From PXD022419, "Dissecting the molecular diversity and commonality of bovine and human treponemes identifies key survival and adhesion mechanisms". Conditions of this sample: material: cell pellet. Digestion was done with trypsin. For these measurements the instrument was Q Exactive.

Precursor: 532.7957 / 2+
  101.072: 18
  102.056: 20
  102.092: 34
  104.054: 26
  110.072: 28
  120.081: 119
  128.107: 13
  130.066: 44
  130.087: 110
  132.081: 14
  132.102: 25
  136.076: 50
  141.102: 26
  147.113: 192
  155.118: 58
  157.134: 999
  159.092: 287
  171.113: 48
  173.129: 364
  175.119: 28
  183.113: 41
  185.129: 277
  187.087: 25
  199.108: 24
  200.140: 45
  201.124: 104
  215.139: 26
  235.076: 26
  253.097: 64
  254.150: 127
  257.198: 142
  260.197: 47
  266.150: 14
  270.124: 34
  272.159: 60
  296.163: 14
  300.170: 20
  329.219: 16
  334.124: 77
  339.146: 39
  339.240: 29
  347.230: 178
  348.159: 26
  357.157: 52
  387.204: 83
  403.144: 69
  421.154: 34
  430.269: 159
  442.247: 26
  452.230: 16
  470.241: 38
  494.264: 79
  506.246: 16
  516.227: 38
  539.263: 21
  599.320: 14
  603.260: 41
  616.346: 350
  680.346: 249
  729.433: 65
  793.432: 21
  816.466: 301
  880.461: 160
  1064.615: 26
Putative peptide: ALSIWM(+15.99)SIK (prob. 0.99)
PTMs: oxidation on M6
Chemical formula: C49H81N11O13S
Precursor error: +3.0 ppm
Order not fixed by the main ion series: A1-L2
Annotated peaks:
* 104.05 = imm. M
* 130.09 = y1-17
* 147.11 = y1
* 157.13 = a2
* 159.09 = imm. W
* 173.13 = int LS-28
* 183.11 = int LS-18
* 185.13 = b2
* 201.12 = int LS
* 235.08 = int M(+15.99)S
* 254.15 = b3-18
* 260.20 = y2
* 272.16 = b3
* 300.17 = int IW
* 329.22 = y3-18
* 334.12 = int WM(+15.99)
* 347.23 = y3
* 348.16 = int M(+15.99)SI
* 387.20 = int SIW
* 403.14 = int WM(+15.99)S-18
* 421.15 = int WM(+15.99)S
* 430.27 = y4-64
* 494.26 = y4
* 616.35 = y5-64
* 680.35 = y5
* 729.43 = y6-64
* 793.43 = y6
* 816.47 = y7-64
* 880.46 = y7